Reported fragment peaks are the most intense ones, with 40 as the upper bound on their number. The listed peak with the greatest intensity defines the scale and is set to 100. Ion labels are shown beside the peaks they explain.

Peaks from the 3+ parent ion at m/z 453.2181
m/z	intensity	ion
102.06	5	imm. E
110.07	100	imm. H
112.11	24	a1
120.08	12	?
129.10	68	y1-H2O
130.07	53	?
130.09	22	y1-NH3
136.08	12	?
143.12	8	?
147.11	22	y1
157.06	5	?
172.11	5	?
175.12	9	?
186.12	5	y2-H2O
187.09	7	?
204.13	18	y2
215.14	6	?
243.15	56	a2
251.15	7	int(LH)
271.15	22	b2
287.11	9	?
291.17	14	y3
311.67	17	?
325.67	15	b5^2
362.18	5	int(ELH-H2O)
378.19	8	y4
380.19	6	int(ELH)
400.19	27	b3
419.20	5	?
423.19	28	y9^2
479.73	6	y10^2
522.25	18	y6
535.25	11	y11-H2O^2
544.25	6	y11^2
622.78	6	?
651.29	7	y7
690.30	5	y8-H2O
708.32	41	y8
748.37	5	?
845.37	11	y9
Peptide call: [Delta:H(2)C(2)]-LMELHGEGSSSGK, probability 85% / another sequence or form, probability 15%
PTMs: an acetaldehyde adduct on the N-terminus | Precursor mass error: -1.4 ppm | Bond coverage: 10 of 12 | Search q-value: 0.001 | Source protein: Small ribosomal subunit protein eS1 (RPS3A, P61247) | Protein positions: 228-240 | Precursor neutral mass: 1356.632 Da | Order not fixed by the main ion series: L1-M2, G8-S9

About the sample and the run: Sample from Homo sapiens. Digestion of the proteins employed trypsin. Instrument = Orbitrap Exploris 240; fragmentation = HCD.